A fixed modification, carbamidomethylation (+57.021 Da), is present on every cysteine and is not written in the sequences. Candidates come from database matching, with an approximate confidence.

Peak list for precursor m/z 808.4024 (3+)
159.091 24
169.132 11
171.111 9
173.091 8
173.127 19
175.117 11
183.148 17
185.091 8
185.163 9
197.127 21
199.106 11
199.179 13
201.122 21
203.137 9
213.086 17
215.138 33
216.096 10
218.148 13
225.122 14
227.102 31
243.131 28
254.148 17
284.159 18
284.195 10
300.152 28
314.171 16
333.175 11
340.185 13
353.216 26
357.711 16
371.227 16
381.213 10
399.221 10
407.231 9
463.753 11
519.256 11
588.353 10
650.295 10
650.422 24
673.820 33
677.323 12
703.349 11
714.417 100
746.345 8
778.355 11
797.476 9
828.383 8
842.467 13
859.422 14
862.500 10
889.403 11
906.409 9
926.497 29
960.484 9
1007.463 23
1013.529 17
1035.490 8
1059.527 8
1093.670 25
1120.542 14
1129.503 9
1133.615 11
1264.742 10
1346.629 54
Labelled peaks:
* 218.148 = y2 +AK
* 333.175 = y3 +D
* 519.256 = y4 +W
* 650.295 = y5 +M
* 778.355 = y6 +Q
* 906.409 = y7 +Q
* 1007.463 = y8 +T
* 1120.542 = y9 +L
* 1346.629 = y11 +PE
* 673.820 = y11++
* 677.323 = b6
* 201.122 = y2-NH3
* 746.345 = b7-H2O
* 859.422 = b8-H2O
* 960.484 = b9-H2O
* 1059.527 = b10-H2O
* 340.185 = internal PEL
* 159.091 = Imm-W
Candidate: GSQQYISLTVPELTQQMWDAK (prob. 99%)
Precursor mass error: +0.6 ppm | Intensity explained: 28% | Cleavages seen: 10 of 20

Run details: Biological source: Nicotiana benthamiana. The study asks how TOR kinase regulates the chloroplast ppGpp synthase RSH3. Proteomic runs in Nicotiana benthamiana leaves test proximity labelling of proteins by TurboID-LST8 against a TurboID-YFP control (with or without co-expressed RSH3-GFP, 30 min or 2 h biotin). They also map phosphosites on immunoprecipitated RSH3 N-terminal region-GFP after TOR inhibition with AZD-8055 or a mock control. Sample conditions: material: leaf; treatment: biotin labelling; time: 30 min; extract: streptavidin enrichment of biotinylated proteins. Cleaved with trypsin. Mass spectrometer Q Exactive, fragmentation HCD.